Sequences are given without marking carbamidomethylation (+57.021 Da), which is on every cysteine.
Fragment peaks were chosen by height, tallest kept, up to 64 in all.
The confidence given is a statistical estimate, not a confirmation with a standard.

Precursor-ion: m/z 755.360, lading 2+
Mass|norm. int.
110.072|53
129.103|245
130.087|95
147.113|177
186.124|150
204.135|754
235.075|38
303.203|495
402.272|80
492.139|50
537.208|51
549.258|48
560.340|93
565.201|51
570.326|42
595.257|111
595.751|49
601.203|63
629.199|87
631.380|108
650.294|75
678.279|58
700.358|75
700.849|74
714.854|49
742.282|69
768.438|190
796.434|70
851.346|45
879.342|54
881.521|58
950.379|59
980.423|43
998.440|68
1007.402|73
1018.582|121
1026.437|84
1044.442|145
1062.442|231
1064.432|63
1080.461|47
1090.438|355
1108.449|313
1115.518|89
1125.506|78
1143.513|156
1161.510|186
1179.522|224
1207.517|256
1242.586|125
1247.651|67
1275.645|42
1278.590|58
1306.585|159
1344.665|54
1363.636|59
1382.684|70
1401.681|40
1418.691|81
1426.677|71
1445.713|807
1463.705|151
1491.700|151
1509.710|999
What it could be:
#1 M[+15.9949]S[+27.9949]GGDHIHAGTVVGK [leaning, 80%]
Fragment annotation: 147.113 = y1, 204.135 = y2, 303.203 = y3, 402.272 = y4, 560.340 = y6, 631.380 = y7, 768.438 = y8, 881.521 = y9, 1018.582 = y10, 1247.651 = y13, 492.139 = b5, 629.199 = b6, 742.282 = b7, 879.342 = b8, 950.379 = b9, 1007.402 = b10, 1108.449 = b11, 1207.517 = b12, 1306.585 = b13, 129.103 = y1-H2O, 130.087 = y1-NH3, 186.124 = y2-H2O, 1344.665 = y14-H2O, 565.201 = b6-CH4SO, 1090.438 = b11-H2O, 1143.513 = b12-CH4SO, 595.257 = b12-H2O^2, 1242.586 = b13-CH4SO, 235.075 = a2, 601.203 = a6, 851.346 = a8, 1080.461 = a11, 1179.522 = a12, 1278.590 = a13, 1509.710 = precursor, 110.072 = imm. H

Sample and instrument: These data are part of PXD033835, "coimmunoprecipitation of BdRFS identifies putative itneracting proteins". Organism: Brachypodium distachyon. The sample: material: leaf; health: healthy; extract: co-immunoprecipitation eluate, in-gel trypsin digest. The digesting enzyme was trypsin. Acquisition instrument: Q Exactive HF. Fragments with a clear isotope pattern were recalculated as singly charged ions.